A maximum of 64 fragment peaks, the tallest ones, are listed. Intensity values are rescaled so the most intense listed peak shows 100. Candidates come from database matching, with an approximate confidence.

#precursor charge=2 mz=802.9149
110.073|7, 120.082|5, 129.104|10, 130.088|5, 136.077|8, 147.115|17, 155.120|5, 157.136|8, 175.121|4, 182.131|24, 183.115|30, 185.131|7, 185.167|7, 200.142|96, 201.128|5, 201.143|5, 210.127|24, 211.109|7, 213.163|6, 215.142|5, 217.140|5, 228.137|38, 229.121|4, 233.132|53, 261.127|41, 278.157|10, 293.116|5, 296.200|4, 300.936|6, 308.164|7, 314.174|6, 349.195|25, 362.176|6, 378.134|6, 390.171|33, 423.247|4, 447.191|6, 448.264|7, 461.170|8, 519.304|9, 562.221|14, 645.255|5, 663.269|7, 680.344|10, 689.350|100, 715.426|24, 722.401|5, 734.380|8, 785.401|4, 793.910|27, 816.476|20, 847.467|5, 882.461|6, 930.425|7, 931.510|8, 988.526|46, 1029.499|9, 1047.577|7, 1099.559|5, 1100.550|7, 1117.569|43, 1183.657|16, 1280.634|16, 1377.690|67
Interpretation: QVPYEGDTPVAVAMK
Confidence in the match: confident, 99%
Also possible: n/a
Elemental formula: C71H113N17O23S | Theoretical neutral mass: 1603.7916 Da | Precursor error: +14.7 ppm | Matched intensity: 72% | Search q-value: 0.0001
Peak assignments: 129.104 = y1-18, 130.088 = y1-17, 136.077 = imm. Y, 147.115 = y1, 200.142 = a2, 210.127 = b2-18, 211.109 = b2-17, 228.137 = b2, 261.127 = y2-17, 278.157 = y2, 293.116 = int(YE), 308.164 = b3-17, 349.195 = y3, 390.171 = int(PYE), 447.191 = int(PYEG), 448.264 = y4, 519.304 = y5, 562.221 = int(PYEGD), 663.269 = int(PYEGDT), 680.344 = y13-18^2, 689.350 = y13^2, 715.426 = y7, 793.910 = precursor-18^2, 816.476 = y8, 931.510 = y9, 988.526 = y10, 1099.559 = y11-18, 1100.550 = y11-17, 1117.569 = y11, 1280.634 = y12, 1377.690 = y13

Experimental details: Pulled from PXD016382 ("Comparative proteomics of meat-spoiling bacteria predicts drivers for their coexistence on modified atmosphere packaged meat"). Conditions of this sample: material: bacterial cells; medium: meat simulation medium; time: exponential growth phase. The protease here was trypsin. For these measurements the instrument was Q Exactive HF-X and fragmentation was done by HCD.